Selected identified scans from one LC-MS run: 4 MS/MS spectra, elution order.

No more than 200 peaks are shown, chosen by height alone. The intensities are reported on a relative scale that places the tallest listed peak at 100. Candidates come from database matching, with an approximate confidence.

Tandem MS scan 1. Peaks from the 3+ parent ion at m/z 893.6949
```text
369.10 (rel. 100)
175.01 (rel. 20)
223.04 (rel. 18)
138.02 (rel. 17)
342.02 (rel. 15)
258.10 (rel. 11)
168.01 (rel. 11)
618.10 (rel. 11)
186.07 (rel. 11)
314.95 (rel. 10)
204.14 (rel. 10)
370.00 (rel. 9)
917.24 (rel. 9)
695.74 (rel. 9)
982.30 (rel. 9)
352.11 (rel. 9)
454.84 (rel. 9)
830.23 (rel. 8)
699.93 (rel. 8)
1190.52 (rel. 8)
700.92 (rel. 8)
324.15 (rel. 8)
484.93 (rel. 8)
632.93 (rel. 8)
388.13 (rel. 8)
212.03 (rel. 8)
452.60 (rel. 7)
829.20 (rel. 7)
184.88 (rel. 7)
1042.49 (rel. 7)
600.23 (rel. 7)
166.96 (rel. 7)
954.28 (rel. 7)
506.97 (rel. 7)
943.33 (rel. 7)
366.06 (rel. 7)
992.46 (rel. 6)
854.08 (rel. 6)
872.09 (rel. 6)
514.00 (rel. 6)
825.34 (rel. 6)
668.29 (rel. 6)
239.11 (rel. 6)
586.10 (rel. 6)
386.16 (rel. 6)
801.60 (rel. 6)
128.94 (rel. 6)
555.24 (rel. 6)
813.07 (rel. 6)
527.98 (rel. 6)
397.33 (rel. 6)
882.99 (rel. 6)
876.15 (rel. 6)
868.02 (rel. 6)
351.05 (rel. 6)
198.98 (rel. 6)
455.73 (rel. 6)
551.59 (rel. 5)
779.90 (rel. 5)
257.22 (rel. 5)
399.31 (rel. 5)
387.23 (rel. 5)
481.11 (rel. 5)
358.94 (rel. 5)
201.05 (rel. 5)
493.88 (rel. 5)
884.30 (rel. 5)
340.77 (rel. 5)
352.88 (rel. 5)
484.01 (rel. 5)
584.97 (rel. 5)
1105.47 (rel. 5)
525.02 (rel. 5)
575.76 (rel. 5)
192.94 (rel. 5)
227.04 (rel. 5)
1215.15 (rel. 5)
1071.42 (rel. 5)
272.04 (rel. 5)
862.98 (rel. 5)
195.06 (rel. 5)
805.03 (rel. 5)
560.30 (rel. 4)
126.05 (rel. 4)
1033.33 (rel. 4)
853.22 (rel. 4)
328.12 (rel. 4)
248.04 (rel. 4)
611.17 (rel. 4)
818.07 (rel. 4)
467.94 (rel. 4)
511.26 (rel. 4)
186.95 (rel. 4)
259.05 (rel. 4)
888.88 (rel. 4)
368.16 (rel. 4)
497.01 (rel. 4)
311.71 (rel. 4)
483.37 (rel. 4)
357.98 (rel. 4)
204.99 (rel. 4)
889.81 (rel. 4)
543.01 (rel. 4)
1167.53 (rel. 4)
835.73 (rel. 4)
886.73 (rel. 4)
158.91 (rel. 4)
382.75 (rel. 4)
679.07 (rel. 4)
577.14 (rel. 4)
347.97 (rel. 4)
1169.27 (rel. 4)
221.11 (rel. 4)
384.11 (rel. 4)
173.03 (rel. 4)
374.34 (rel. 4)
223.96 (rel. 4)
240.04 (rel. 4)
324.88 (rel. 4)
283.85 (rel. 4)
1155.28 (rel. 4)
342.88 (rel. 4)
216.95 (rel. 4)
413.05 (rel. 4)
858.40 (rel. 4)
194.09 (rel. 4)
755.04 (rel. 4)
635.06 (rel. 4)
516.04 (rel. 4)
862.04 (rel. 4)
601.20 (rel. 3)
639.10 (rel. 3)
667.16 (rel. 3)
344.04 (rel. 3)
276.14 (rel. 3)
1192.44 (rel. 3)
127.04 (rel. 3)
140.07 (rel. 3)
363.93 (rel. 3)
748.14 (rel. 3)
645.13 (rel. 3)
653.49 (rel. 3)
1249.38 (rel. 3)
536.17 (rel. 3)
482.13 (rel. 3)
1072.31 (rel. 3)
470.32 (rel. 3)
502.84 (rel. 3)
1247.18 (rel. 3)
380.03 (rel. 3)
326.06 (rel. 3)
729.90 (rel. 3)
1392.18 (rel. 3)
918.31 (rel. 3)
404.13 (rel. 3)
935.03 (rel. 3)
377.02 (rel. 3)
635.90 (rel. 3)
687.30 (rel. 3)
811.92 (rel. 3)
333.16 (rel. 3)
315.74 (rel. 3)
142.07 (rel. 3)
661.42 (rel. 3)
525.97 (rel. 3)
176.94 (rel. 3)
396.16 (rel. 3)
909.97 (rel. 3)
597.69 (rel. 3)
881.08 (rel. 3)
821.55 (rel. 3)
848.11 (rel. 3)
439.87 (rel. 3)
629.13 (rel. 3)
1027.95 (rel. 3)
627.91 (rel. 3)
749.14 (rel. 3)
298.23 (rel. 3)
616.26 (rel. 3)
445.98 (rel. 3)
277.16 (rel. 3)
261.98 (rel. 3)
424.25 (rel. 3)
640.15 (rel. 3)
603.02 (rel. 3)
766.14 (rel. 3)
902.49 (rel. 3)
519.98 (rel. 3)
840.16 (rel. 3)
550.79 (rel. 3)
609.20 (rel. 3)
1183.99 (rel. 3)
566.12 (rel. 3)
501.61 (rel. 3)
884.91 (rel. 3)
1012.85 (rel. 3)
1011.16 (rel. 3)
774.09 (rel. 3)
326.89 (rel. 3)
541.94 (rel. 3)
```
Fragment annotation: 175.01 y1 +R | 272.04 y2 +P | 369.10 y3 +P | 943.33 y9 | 128.94 b2 +AG | 258.10 b3 +E | 386.16 b4 +Q | 352.11 y3-NH3 | 370.00 y3 M+1
Candidate: AGEQQLSEPEDM(+15.99)EM(+15.99)EAGDTDDPPR
Confidence: strong
Mass error: +1.2 ppm; Share of listed intensity explained: 16%; Backbone bonds with an ion: 7 of 23; Species: Homo sapiens; Stretches of unproven order: A1-G2, Q5-E15, A16-D21

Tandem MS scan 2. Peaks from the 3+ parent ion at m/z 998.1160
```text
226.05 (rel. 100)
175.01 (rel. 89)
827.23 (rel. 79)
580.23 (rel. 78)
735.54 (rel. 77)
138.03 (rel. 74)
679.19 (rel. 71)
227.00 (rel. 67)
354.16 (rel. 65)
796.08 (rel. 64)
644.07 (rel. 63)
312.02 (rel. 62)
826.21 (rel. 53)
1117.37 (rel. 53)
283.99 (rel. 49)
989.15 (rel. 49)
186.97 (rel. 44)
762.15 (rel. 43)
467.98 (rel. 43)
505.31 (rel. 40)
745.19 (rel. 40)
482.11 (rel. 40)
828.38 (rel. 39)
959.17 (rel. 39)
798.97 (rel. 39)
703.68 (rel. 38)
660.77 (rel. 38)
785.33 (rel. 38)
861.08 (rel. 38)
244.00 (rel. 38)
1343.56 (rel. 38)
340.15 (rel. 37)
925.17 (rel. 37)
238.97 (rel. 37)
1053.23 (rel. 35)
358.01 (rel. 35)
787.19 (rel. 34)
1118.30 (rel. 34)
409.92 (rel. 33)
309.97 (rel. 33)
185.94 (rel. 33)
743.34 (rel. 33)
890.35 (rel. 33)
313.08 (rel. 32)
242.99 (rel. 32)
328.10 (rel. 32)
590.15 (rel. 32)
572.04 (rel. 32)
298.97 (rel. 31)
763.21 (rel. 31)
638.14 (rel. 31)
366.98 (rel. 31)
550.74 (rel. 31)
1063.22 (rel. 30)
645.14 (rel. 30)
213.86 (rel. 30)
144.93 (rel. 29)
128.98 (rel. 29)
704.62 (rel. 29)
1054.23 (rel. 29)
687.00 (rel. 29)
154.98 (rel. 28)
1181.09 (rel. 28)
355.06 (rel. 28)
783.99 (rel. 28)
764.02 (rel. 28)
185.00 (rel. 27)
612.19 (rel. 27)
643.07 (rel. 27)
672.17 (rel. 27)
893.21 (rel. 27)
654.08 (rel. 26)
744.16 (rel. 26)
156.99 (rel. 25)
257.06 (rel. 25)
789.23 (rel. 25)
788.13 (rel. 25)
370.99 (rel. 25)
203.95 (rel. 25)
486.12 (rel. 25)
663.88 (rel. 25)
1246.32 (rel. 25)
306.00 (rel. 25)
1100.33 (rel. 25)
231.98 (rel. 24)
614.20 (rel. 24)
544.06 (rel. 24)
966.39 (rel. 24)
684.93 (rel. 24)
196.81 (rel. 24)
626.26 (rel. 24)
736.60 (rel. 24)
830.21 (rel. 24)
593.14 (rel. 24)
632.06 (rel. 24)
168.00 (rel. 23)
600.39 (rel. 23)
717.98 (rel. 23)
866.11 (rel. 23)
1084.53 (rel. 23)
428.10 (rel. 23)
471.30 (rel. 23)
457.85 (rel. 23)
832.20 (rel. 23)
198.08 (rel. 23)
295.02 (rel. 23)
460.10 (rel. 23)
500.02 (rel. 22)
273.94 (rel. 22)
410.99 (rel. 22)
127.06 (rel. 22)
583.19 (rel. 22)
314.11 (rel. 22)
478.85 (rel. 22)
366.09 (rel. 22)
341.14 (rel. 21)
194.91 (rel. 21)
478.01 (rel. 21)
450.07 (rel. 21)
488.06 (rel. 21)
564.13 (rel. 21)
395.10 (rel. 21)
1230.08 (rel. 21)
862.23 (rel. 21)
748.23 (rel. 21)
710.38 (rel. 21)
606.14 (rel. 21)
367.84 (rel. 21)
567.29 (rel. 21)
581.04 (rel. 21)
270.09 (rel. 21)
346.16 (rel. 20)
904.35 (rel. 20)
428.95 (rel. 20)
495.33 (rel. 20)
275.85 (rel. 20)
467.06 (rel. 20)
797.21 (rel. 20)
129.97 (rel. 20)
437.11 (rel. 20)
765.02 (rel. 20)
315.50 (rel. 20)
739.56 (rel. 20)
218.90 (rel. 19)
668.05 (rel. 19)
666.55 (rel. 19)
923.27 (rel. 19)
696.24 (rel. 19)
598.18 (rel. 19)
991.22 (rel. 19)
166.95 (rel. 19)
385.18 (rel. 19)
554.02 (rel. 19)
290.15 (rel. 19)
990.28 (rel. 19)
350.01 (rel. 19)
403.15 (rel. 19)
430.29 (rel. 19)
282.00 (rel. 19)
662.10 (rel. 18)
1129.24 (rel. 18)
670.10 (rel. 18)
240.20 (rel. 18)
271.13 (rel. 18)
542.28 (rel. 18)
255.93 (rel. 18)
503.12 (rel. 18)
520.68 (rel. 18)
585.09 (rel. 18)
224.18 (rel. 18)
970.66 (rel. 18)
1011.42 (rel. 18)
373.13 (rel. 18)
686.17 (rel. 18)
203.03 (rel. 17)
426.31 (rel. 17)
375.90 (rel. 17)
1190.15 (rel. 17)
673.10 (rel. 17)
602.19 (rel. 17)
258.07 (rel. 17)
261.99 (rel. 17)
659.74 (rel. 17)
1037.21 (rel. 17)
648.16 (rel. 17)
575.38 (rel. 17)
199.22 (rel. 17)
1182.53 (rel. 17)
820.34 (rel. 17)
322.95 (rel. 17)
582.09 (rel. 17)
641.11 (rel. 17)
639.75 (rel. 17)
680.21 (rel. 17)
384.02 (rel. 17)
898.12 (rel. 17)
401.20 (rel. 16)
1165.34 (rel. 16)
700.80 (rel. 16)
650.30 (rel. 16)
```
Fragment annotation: 175.01 y1 +R | 312.02 y2 +H | 644.07 y5 +GQM(+15.99) | 743.34 y6 +V | 890.35 y7 +M(+15.99) | 1117.37 y9 +QV | 144.93 b2 +SG | 231.98 b3 +S | 602.19 b7 | 762.15 b16 2+ | 295.02 y2-NH3 | 1100.33 y9-NH3 | 358.01 b5-H2O | 832.20 b9-H2O | 660.77 b14-H2O 2+ | 203.95 a3 | 645.14 y5 M+1 | 1118.30 y9 M+1
Candidate: SGSSGPETFNVGSMPSPQQQVM(+15.99)VGQM(+15.99)HR
Confidence: very strong
Mass error: -0.4 ppm; Share of listed intensity explained: 12%; Backbone bonds with an ion: 10 of 27; Species: Homo sapiens; Stretches of unproven order: S1-G2, S4-E7, T8-S16, P17-Q19, Q20-V21, G24-M26

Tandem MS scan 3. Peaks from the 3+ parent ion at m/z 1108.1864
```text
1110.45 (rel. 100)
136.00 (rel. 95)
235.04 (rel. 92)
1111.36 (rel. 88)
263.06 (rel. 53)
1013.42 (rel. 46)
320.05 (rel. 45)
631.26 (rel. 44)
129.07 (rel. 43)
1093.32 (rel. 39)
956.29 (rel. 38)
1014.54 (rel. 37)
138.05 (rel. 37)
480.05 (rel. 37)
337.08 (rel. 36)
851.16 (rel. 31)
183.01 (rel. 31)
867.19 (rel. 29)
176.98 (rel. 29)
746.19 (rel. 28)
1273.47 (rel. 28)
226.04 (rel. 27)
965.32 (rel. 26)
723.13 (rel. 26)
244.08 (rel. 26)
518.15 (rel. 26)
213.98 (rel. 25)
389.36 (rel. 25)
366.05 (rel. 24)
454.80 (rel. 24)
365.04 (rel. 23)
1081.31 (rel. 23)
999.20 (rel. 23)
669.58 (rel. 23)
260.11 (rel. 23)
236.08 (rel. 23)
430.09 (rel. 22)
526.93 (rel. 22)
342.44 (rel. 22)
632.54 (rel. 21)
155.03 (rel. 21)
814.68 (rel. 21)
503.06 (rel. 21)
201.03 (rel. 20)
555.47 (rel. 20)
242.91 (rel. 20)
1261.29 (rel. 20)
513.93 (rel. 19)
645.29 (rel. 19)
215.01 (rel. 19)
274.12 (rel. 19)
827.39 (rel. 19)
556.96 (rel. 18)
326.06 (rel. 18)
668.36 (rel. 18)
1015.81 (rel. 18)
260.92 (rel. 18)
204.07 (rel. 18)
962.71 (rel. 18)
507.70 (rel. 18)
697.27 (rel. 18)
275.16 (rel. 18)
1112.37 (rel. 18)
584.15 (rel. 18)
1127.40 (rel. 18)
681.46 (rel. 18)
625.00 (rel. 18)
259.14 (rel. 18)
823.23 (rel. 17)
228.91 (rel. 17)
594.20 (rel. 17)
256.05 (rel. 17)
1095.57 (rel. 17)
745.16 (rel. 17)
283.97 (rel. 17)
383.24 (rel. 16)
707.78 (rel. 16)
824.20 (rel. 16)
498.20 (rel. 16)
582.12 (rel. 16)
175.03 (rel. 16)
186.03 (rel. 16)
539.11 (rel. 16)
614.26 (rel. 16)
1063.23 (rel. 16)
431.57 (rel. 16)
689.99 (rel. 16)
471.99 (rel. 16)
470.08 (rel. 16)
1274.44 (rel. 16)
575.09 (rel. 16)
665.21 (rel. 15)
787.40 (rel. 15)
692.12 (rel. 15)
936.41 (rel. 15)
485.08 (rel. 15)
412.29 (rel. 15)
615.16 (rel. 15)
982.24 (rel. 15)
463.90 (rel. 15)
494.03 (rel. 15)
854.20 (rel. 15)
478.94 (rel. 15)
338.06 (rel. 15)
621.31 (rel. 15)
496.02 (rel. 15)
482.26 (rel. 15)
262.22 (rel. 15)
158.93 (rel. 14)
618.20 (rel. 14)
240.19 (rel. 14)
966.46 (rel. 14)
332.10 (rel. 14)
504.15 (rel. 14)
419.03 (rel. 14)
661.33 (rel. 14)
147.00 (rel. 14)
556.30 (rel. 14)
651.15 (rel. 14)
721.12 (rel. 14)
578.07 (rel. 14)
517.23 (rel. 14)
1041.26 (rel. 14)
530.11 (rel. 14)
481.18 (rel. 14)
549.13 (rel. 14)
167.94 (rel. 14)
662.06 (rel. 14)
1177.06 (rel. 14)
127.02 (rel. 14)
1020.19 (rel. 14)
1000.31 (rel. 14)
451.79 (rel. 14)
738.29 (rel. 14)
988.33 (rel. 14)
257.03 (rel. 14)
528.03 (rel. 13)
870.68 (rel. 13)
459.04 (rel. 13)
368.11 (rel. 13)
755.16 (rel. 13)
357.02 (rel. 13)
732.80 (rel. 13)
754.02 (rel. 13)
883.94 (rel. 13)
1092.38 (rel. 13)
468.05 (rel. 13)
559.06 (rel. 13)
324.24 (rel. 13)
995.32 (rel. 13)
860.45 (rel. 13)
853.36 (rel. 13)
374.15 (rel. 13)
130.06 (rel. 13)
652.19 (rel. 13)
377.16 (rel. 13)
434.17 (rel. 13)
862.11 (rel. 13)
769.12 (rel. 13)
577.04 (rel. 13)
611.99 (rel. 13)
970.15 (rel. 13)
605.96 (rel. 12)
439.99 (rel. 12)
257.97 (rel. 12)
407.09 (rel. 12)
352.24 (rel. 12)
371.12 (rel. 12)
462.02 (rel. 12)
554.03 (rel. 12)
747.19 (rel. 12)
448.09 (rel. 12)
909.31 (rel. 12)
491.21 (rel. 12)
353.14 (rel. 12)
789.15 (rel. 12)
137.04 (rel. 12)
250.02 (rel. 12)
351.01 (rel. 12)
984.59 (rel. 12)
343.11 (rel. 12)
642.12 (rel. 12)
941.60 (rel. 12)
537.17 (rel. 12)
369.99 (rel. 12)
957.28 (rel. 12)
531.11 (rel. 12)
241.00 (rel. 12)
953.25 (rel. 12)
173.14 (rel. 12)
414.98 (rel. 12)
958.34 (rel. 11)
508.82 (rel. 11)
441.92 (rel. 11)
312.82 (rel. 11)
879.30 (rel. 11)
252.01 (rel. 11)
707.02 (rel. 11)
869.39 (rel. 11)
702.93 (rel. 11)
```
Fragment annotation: 147.00 y1 +K | 260.11 y2 +L | 517.23 y5 +SGL | 631.26 y6 +N | 746.19 y7 +D | 956.29 y9 +PI | 1013.42 y10 +G | 1110.45 y11 +P | 1273.47 y12 +Y | 1177.06 y21 2+ | 263.06 b2 +YV | 320.05 b3 +G | 582.12 b5 +FD | 651.15 b6-H2O | 235.04 a2 | 430.09 y4 or y8 2+ | 136.00 imm(Y) | 158.93 imm(W) | 747.19 y7 M+1 | 957.28 y9 M+1 | 1014.54 y10 M+1 | 1111.36 y11 M+1 | 1274.44 y12 M+1
Candidate: YVGFDSWDKYQM(+15.99)GDQNVYPGPIDNSGLLK
Confidence: very strong
Mass error: +2.6 ppm; Share of listed intensity explained: 23%; Backbone bonds with an ion: 13 of 28; Species: Homo sapiens; Stretches of unproven order: Y1-V2, F4-D5, S6-D8, K9-V17, P21-I22, S25-L27

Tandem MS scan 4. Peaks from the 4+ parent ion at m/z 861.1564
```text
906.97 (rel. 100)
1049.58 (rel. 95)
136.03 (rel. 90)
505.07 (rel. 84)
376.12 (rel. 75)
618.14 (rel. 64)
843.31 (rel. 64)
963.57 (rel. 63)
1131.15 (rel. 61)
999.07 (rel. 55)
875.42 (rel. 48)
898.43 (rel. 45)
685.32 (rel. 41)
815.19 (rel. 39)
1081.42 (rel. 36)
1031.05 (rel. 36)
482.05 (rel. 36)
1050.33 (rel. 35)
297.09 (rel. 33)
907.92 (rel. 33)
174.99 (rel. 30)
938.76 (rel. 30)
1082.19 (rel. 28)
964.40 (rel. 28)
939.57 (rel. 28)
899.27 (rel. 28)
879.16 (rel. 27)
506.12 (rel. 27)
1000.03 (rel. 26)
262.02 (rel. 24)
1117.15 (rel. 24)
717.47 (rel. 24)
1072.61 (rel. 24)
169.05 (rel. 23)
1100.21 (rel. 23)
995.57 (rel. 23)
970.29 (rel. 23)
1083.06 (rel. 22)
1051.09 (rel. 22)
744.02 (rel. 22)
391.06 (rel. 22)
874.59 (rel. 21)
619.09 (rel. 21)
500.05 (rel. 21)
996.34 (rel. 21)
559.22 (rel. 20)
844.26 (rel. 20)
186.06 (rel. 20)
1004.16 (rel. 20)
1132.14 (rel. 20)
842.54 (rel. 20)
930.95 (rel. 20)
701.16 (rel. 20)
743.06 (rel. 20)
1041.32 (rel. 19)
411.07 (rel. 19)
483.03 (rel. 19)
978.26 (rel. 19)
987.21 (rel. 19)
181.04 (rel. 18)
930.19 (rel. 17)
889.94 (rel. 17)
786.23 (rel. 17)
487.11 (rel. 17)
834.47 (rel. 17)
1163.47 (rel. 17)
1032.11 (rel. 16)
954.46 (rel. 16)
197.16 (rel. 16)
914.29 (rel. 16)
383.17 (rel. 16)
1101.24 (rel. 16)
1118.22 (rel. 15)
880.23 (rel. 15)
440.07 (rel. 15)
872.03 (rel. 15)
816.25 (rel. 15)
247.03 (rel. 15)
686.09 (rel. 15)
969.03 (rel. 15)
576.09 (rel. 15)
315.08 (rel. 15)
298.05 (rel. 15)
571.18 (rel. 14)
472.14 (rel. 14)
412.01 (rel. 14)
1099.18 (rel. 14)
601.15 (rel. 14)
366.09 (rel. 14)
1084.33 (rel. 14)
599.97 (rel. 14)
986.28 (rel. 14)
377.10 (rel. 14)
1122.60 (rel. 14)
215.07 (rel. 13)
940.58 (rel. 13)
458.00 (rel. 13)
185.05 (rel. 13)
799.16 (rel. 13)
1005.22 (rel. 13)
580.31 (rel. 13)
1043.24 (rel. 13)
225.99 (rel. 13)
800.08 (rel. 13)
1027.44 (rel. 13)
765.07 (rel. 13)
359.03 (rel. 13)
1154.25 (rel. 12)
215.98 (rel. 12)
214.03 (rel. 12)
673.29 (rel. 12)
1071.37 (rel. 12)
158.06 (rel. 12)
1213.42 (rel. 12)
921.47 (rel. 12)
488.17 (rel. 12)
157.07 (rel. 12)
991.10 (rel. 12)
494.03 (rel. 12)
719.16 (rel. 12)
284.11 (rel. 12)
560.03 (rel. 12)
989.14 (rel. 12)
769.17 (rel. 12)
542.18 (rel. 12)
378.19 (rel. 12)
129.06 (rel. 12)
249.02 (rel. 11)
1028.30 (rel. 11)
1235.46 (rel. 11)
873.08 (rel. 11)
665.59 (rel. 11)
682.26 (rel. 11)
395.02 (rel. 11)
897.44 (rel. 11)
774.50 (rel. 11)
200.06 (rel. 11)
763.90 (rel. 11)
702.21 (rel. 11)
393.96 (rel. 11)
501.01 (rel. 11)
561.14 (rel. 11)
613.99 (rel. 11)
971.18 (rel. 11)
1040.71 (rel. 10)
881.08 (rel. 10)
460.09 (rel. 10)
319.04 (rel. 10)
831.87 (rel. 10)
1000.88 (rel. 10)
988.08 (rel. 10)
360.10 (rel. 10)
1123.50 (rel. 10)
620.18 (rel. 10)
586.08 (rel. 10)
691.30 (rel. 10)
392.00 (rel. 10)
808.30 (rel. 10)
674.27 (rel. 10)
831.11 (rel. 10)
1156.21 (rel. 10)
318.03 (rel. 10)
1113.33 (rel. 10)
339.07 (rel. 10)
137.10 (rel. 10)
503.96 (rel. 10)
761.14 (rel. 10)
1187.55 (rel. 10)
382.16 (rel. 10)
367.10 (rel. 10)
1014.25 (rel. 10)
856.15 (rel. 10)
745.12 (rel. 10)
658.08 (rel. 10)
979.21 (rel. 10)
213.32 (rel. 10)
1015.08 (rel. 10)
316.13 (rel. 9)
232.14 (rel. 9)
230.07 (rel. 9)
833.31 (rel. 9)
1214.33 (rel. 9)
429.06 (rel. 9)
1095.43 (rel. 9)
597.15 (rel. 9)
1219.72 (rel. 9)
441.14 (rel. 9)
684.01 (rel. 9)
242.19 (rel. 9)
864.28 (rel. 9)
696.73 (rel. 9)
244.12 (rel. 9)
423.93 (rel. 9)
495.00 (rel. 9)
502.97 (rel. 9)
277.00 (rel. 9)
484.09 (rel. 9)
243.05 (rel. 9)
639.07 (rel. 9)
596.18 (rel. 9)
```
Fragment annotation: 174.99 y1 +R | 232.14 y2 +G | 319.04 y3 +S | 376.12 y4 +G | 505.07 y5 +E | 618.14 y6 +L | 879.16 y8 +NM(+15.99) | 978.26 y9 +V | 875.42 y16 2+ | 995.57 y18 2+ +LQ | 1031.05 y19 2+ +A | 1081.42 y20 2+ +T | 1219.72 y22 2+ +LY | 315.08 b3 +EGQ | 429.06 b4 +N | 500.05 b5 +A | 761.14 b7 +NM(+15.99) | 1004.16 b9 +EN | 297.09 b3-H2O | 482.05 b5-H2O | 136.03 imm(Y) | 377.10 y4 M+1 | 506.12 y5 M+1 | 619.09 y6 M+1 | 880.23 y8 M+1 | 979.21 y9 M+1 | 1005.22 b9 M+1
Candidate: EGQNANM(+15.99)ENLYTALQSIDRGEIVNM(+15.99)LEGSGR
Confidence: very strong
Mass error: +0.8 ppm; Share of listed intensity explained: 22%; Backbone bonds with an ion: 17 of 30; Species: Homo sapiens; Stretches of unproven order: E1-Q3, N6-M7, E8-N9, L10-Y11, L14-Q15, S16-I22, N24-M25

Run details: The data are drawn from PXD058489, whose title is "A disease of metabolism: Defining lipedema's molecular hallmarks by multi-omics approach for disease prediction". Taxonomy: Homo sapiens. Conditions of this sample: run type: fraction series; material: subcutaneous adipose tissue; fraction: gel slice 1. Digestion enzyme: trypsin. MS used: Orbitrap Fusion Lumos. Fragment tolerance: 0.5 m/z.